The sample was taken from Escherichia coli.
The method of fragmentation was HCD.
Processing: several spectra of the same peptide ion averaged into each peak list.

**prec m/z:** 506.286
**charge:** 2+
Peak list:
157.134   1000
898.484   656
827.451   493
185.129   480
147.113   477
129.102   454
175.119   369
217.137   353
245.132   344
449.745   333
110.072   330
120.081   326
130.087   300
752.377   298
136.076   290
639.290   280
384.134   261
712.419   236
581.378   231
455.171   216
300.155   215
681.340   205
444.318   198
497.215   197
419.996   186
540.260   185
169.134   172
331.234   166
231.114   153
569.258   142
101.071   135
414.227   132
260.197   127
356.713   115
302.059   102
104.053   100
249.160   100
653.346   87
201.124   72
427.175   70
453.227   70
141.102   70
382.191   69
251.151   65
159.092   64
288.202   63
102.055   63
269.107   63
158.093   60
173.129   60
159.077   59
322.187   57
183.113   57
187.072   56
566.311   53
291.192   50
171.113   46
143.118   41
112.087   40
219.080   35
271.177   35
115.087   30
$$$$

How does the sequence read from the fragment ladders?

The precursor ion (m/z 506.286, charge 2+) has a neutral mass of 1010.557 Da.

Reading the y ions from the C-terminus, with water plus a proton (19.018) as the start:
y1 147.113: +128.095 = K
y2 260.197: +113.084 = L/I
y3 331.234: +71.037 = A
y4 444.318: +113.084 = L/I
y5 581.378: +137.060 = H
y6 712.419: +131.041 = M
y7 827.451: +115.032 = D
y8 898.484: +71.033 = A
The last y ion falls 113.08 short of MH+, which corresponds to L/I

The b series goes from the N-terminus, and its starting value is a proton (1.007):
b2 185.129: +184.122 = possibly A + L/I
b3 300.155: +115.026 = D
b ion 681.340: +381.185 = an unassigned stretch
b ion 752.377: +71.037 = A
Between the last b ion and the whole peptide (MH+ - H2O): 241.18 = possibly K + L/I

The peptide IADMHIALK is the match, with a theoretical mass of 1010.558 Da. The masses do not tell L from I, so that choice is not read from the ladders.

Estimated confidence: very high, 99%
Peaks accounted for:
147.113,y1
260.197,y2
331.234,y3
444.318,y4
581.378,y5
291.192,y5^2+
712.419,y6
356.713,y6^2+
827.451,y7
414.227,y7^2+
898.484,y8
449.745,y8^2+
185.129,b2
300.155,b3
681.340,b6
752.377,b7
129.102,y1-18
130.087,y1-17
157.134,a2
653.346,a6
159.077,AD-28 internal
187.072,AD internal
251.151,HI internal
269.107,MH internal
322.187,HIA internal
382.191,MHI internal
384.134,DMH internal
453.227,MHIA internal
455.171,ADMH internal
497.215,DMHI internal
104.053,imm. M
110.072,imm. H